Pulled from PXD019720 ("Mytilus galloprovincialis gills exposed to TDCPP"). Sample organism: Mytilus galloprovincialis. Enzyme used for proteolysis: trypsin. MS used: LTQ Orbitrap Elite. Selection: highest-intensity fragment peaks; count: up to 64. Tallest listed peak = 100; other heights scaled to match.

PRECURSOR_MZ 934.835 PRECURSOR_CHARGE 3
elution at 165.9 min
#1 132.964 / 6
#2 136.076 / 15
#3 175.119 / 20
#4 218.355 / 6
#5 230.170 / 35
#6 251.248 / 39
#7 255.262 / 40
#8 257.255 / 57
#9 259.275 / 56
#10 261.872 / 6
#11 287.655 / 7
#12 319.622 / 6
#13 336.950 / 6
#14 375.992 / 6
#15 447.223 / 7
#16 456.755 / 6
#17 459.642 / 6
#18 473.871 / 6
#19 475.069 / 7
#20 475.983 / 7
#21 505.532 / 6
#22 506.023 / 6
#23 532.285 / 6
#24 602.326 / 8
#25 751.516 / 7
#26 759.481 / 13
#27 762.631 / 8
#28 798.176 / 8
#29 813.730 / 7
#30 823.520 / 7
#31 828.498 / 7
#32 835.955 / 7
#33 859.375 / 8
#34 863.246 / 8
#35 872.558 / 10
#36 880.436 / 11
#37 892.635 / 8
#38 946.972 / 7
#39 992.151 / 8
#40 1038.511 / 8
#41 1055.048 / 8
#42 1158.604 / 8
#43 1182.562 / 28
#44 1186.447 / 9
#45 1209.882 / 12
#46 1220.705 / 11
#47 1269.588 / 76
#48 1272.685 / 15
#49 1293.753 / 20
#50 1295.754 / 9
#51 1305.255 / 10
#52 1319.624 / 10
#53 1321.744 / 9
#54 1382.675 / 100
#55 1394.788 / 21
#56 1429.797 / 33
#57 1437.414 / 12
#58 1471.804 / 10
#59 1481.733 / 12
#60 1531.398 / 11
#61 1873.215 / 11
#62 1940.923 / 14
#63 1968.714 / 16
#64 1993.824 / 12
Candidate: [+229.1629]-K[+229.1629]D[+57.0215]LYANTVLSGGSTMFAGIADR
Chance of being right: 40%
Ions assigned:
- y1, 175.119
- y6, 602.326
- y8, 880.436
- y12, 1182.562
- y13, 1269.588
- y14, 1382.675
- y15, 1481.733
- b2, 759.481
- b3, 872.558
- b6, 1220.705
- b7, 1321.744
- a7, 1293.753
- imm. Y, 136.076
- intact tag, 230.170